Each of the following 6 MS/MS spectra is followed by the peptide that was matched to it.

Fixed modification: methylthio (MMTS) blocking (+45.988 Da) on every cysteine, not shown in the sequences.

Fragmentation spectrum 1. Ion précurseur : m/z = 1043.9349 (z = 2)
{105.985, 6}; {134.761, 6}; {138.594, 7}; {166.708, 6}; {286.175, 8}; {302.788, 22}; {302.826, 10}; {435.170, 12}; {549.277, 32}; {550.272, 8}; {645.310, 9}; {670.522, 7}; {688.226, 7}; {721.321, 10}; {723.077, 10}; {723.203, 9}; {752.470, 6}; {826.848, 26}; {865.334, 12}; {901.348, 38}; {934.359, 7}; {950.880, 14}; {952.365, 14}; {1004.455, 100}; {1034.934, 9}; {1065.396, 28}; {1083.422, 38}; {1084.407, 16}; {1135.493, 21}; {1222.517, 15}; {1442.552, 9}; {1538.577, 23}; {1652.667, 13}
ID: SVVCPICASMPWGDPNYR
How sure: 0.99
What each peak is:
{105.985, 6} [unassigned]; {134.761, 6} [unassigned]; {138.594, 7} [unassigned]; {166.708, 6} [unassigned]; {286.175, 8} [b3+]; {302.788, 22} [unassigned]; {302.826, 10} [unassigned]; {435.170, 12} [b4+]; {549.277, 32} [y4+]; {550.272, 8} [unassigned]; {645.310, 9} [b6+]; {670.522, 7} [unassigned]; {688.226, 7} [unassigned]; {721.321, 10} [y6+]; {723.077, 10} [unassigned]; {723.203, 9} [unassigned]; {752.470, 6} [unassigned]; {826.848, 26} [y14++]; {865.334, 12} [b8+]; {901.348, 38} [y15++]; {934.359, 7} [b9-H2O+]; {950.880, 14} [y16++]; {952.365, 14} [b9+]; {1004.455, 100} [y8+]; {1034.934, 9} [p-H2O++]; {1065.396, 28} [b10-H2O+]; {1083.422, 38} [b10+]; {1084.407, 16} [unassigned]; {1135.493, 21} [y9+]; {1222.517, 15} [y10+]; {1442.552, 9} [y12+]; {1538.577, 23} [b14+]; {1652.667, 13} [y14+]

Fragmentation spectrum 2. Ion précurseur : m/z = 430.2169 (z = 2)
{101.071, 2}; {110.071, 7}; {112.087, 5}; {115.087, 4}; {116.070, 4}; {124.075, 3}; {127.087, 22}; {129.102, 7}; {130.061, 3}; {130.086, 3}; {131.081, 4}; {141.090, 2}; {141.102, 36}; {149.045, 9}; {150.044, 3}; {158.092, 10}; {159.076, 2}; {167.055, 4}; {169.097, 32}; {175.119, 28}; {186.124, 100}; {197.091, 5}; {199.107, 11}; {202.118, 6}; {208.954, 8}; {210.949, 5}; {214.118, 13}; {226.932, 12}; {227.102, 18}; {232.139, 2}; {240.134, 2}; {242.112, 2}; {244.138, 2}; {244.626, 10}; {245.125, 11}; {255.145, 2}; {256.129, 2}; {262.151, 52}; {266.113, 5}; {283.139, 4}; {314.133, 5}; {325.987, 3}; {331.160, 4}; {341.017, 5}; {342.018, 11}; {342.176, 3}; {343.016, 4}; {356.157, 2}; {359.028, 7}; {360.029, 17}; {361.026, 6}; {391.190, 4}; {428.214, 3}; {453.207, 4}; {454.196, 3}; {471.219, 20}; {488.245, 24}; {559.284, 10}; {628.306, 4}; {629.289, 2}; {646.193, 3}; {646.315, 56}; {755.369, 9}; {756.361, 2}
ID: NVSAPESR
How sure: 0.99
What each peak is:
{101.071, 2} [unassigned]; {110.071, 7} [unassigned]; {112.087, 5} [imm R-NH3]; {115.087, 4} [unassigned]; {116.070, 4} [unassigned]; {124.075, 3} [unassigned]; {127.087, 22} [unassigned]; {129.102, 7} [unassigned]; {130.061, 3} [unassigned]; {130.086, 3} [unassigned]; {131.081, 4} [SA-CO internal]; {141.090, 2} [unassigned]; {141.102, 36} [AP-CO internal]; {149.045, 9} [unassigned]; {150.044, 3} [unassigned]; {158.092, 10} [y1-NH3+]; {159.076, 2} [SA internal]; {167.055, 4} [unassigned]; {169.097, 32} [AP internal]; {175.119, 28} [y1+]; {186.124, 100} [a2+]; {197.091, 5} [b2-NH3+]; {199.107, 11} [PE-CO internal]; {202.118, 6} [unassigned]; {208.954, 8} [unassigned]; {210.949, 5} [unassigned]; {214.118, 13} [b2+]; {226.932, 12} [unassigned]; {227.102, 18} [PE internal]; {232.139, 2} [unassigned]; {240.134, 2} [unassigned]; {242.112, 2} [unassigned]; {244.138, 2} [y2-H2O+]; {244.626, 10} [y4++]; {245.125, 11} [y2-NH3+]; {255.145, 2} [unassigned]; {256.129, 2} [SAP internal]; {262.151, 52} [y2+]; {266.113, 5} [unassigned]; {283.139, 4} [b3-H2O+]; {314.133, 5} [PES internal]; {325.987, 3} [unassigned]; {331.160, 4} [unassigned]; {341.017, 5} [unassigned]; {342.018, 11} [unassigned]; {342.176, 3} [unassigned]; {343.016, 4} [unassigned]; {356.157, 2} [unassigned]; {359.028, 7} [unassigned]; {360.029, 17} [unassigned]; {361.026, 6} [unassigned]; {391.190, 4} [y3+]; {428.214, 3} [unassigned]; {453.207, 4} [unassigned]; {454.196, 3} [unassigned]; {471.219, 20} [y4-NH3+]; {488.245, 24} [y4+]; {559.284, 10} [y5+]; {628.306, 4} [y6-H2O+]; {629.289, 2} [y6-NH3+]; {646.193, 3} [unassigned]; {646.315, 56} [y6+]; {755.369, 9} [unassigned]; {756.361, 2} [unassigned]

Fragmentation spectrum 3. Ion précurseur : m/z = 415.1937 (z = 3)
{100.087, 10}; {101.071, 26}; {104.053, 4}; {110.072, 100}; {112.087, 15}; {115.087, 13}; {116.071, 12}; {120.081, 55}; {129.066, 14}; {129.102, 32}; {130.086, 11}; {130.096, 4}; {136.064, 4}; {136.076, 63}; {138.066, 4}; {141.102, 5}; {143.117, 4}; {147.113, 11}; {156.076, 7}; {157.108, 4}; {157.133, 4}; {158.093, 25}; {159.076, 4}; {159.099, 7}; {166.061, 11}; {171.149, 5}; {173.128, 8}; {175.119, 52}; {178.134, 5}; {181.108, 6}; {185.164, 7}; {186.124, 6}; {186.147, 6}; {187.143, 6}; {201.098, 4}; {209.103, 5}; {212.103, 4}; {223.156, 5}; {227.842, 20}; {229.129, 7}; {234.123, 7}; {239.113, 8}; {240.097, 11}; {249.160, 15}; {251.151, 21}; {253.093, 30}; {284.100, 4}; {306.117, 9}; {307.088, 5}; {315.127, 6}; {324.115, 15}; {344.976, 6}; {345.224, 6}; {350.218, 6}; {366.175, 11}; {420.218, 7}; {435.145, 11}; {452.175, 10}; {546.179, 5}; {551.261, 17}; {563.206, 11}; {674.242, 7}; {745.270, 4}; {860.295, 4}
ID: VLHDAQQQCR
How sure: 0.90
What each peak is:
{100.087, 10} [unassigned]; {101.071, 26} [imm Q]; {104.053, 4} [unassigned]; {110.072, 100} [imm H]; {112.087, 15} [imm R-NH3]; {115.087, 13} [unassigned]; {116.071, 12} [unassigned]; {120.081, 55} [unassigned]; {129.066, 14} [unassigned]; {129.102, 32} [unassigned]; {130.086, 11} [unassigned]; {130.096, 4} [unassigned]; {136.064, 4} [unassigned]; {136.076, 63} [unassigned]; {138.066, 4} [unassigned]; {141.102, 5} [unassigned]; {143.117, 4} [unassigned]; {147.113, 11} [unassigned]; {156.076, 7} [unassigned]; {157.108, 4} [y1-H2O+]; {157.133, 4} [unassigned]; {158.093, 25} [y1-NH3+]; {159.076, 4} [unassigned]; {159.099, 7} [unassigned]; {166.061, 11} [unassigned]; {171.149, 5} [unassigned]; {173.128, 8} [unassigned]; {175.119, 52} [y1+]; {178.134, 5} [unassigned]; {181.108, 6} [unassigned]; {185.164, 7} [a2+]; {186.124, 6} [unassigned]; {186.147, 6} [unassigned]; {187.143, 6} [unassigned]; {201.098, 4} [unassigned]; {209.103, 5} [unassigned]; {212.103, 4} [unassigned]; {223.156, 5} [unassigned]; {227.842, 20} [unassigned]; {229.129, 7} [unassigned]; {234.123, 7} [unassigned]; {239.113, 8} [unassigned]; {240.097, 11} [unassigned]; {249.160, 15} [unassigned]; {251.151, 21} [unassigned]; {253.093, 30} [unassigned]; {284.100, 4} [unassigned]; {306.117, 9} [unassigned]; {307.088, 5} [y2-NH3+]; {315.127, 6} [unassigned]; {324.115, 15} [y2+]; {344.976, 6} [unassigned]; {345.224, 6} [unassigned]; {350.218, 6} [b3+]; {366.175, 11} [LHD internal]; {420.218, 7} [unassigned]; {435.145, 11} [y3-NH3+]; {452.175, 10} [y3+]; {546.179, 5} [unassigned]; {551.261, 17} [unassigned]; {563.206, 11} [y4-NH3+]; {674.242, 7} [unassigned]; {745.270, 4} [unassigned]; {860.295, 4} [unassigned]

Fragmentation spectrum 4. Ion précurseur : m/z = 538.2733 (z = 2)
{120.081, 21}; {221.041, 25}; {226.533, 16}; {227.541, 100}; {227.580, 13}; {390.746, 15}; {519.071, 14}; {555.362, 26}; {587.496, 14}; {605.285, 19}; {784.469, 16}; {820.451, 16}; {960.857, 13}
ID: ACAAGTPAVIR
How sure: 0.90
What each peak is:
{120.081, 21} [unassigned]; {221.041, 25} [b2+]; {226.533, 16} [unassigned]; {227.541, 100} [unassigned]; {227.580, 13} [unassigned]; {390.746, 15} [unassigned]; {519.071, 14} [unassigned]; {555.362, 26} [y5+]; {587.496, 14} [unassigned]; {605.285, 19} [unassigned]; {784.469, 16} [y8+]; {820.451, 16} [unassigned]; {960.857, 13} [unassigned]

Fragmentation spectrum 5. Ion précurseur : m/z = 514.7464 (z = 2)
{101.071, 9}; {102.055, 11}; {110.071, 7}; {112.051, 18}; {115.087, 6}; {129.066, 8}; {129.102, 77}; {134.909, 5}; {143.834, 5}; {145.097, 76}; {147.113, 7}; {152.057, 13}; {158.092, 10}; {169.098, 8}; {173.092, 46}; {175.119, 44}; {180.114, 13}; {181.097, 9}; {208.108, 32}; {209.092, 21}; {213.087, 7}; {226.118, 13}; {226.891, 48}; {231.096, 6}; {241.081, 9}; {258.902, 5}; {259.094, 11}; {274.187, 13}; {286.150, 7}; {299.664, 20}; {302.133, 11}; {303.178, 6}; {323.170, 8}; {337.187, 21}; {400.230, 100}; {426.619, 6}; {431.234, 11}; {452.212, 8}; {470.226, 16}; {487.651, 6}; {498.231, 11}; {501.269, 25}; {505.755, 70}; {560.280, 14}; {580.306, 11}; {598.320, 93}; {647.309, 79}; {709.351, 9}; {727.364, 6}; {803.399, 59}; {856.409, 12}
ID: TAEEPPQEK
How sure: 0.99
What each peak is:
{101.071, 9} [imm Q]; {102.055, 11} [imm E]; {110.071, 7} [unassigned]; {112.051, 18} [unassigned]; {115.087, 6} [unassigned]; {129.066, 8} [unassigned]; {129.102, 77} [y1-H2O+]; {134.909, 5} [unassigned]; {143.834, 5} [unassigned]; {145.097, 76} [a2+]; {147.113, 7} [y1+]; {152.057, 13} [unassigned]; {158.092, 10} [unassigned]; {169.098, 8} [unassigned]; {173.092, 46} [b2+]; {175.119, 44} [unassigned]; {180.114, 13} [unassigned]; {181.097, 9} [unassigned]; {208.108, 32} [unassigned]; {209.092, 21} [unassigned]; {213.087, 7} [unassigned]; {226.118, 13} [unassigned]; {226.891, 48} [unassigned]; {231.096, 6} [unassigned]; {241.081, 9} [unassigned]; {258.902, 5} [unassigned]; {259.094, 11} [unassigned]; {274.187, 13} [unassigned]; {286.150, 7} [unassigned]; {299.664, 20} [y5++]; {302.133, 11} [b3+]; {303.178, 6} [unassigned]; {323.170, 8} [PPQ internal]; {337.187, 21} [unassigned]; {400.230, 100} [unassigned]; {426.619, 6} [unassigned]; {431.234, 11} [unassigned]; {452.212, 8} [EPPQ internal]; {470.226, 16} [unassigned]; {487.651, 6} [unassigned]; {498.231, 11} [unassigned]; {501.269, 25} [y4+]; {505.755, 70} [unassigned]; {560.280, 14} [unassigned]; {580.306, 11} [y5-H2O+]; {598.320, 93} [y5+]; {647.309, 79} [unassigned]; {709.351, 9} [y6-H2O+]; {727.364, 6} [y6+]; {803.399, 59} [unassigned]; {856.409, 12} [y7+]

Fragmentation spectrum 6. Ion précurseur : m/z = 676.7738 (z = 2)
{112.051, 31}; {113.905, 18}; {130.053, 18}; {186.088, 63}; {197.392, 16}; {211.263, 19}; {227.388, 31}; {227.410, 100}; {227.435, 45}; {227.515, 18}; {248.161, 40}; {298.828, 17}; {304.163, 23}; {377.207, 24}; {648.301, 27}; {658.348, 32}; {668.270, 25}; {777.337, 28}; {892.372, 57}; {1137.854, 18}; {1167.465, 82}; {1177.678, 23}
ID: GQGSMDEGTADER
How sure: 0.90
What each peak is:
{112.051, 31} [unassigned]; {113.905, 18} [unassigned]; {130.053, 18} [unassigned]; {186.088, 63} [b2+]; {197.392, 16} [unassigned]; {211.263, 19} [unassigned]; {227.388, 31} [unassigned]; {227.410, 100} [unassigned]; {227.435, 45} [unassigned]; {227.515, 18} [unassigned]; {248.161, 40} [unassigned]; {298.828, 17} [unassigned]; {304.163, 23} [y2+]; {377.207, 24} [unassigned]; {648.301, 27} [y6+]; {658.348, 32} [unassigned]; {668.270, 25} [p-NH3++]; {777.337, 28} [y7+]; {892.372, 57} [y8+]; {1137.854, 18} [unassigned]; {1167.465, 82} [y11+]; {1177.678, 23} [unassigned]

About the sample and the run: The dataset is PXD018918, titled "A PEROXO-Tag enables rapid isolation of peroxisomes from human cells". This one is from Homo sapiens. Sample details: strain: HEK293T; material: whole-cell lysate; extract: none (whole-cell digest); pool: Control-PEROXO and HA-PEROXO cells combined, high pH fractionated. The protease here was trypsin. Mass spectrometer: Q Exactive HF-X.